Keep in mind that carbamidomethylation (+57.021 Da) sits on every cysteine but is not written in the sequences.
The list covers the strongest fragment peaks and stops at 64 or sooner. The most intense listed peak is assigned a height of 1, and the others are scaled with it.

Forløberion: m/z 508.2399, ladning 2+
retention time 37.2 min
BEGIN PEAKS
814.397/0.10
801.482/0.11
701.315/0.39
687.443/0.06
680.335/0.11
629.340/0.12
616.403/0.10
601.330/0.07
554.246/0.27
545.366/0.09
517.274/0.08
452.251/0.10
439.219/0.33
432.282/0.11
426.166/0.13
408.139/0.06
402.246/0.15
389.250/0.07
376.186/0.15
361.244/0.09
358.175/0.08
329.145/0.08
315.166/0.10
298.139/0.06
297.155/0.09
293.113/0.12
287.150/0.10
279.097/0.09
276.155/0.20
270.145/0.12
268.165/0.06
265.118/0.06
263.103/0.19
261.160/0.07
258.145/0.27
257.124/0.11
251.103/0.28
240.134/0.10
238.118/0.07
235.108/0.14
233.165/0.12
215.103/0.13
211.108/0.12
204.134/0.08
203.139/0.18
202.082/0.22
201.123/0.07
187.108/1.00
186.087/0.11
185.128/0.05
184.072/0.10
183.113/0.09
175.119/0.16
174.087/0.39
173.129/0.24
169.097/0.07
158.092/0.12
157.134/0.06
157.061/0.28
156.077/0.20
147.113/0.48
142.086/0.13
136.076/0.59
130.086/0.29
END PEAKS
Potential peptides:
* NSLFDYQ[Deamidated]K 0.99
Formula: C46H66N10O16 | Share of listed intensity explained: 41% | Cleavages seen: 6 of 7 | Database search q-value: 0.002 | Source protein: Fibrinogen alpha chain (FGA, A0A3Q2HTG2) | Protein positions: 87-94 | Species: Equus caballus
Explained peaks:
| m/z | ion |
|---|---|
| 130.086 | y1-NH3 |
| 136.076 | immonium Y |
| 147.113 | y1 |
| 174.087 | a2 |
| 184.072 | b2-H2O |
| 202.082 | b2 |
| 258.145 | y2-H2O |
| 276.155 | y2 |
| 297.155 | b3-H2O |
| 298.139 | b3-NH3 |
| 315.166 | b3 |
| 376.186 | internal LFD |
| 408.139 | internal DYQ[Deamidated] |
| 426.166 | internal FDY |
| 439.219 | y3 |
| 554.246 | y4 |
| 701.315 | y5 |
| 814.397 | y6 |

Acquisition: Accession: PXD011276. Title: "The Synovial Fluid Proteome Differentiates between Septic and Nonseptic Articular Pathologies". The sample is from Equus caballus. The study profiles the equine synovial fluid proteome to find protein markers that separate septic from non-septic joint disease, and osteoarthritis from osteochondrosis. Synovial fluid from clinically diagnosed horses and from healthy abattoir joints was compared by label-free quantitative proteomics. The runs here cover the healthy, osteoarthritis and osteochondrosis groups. The sample: material: synovial fluid; health: osteoarthritis; extract: ProteoMiner low-abundance protein enrichment, on-bead tryptic digest. The sample was digested using trypsin. For these measurements the instrument was Q Exactive.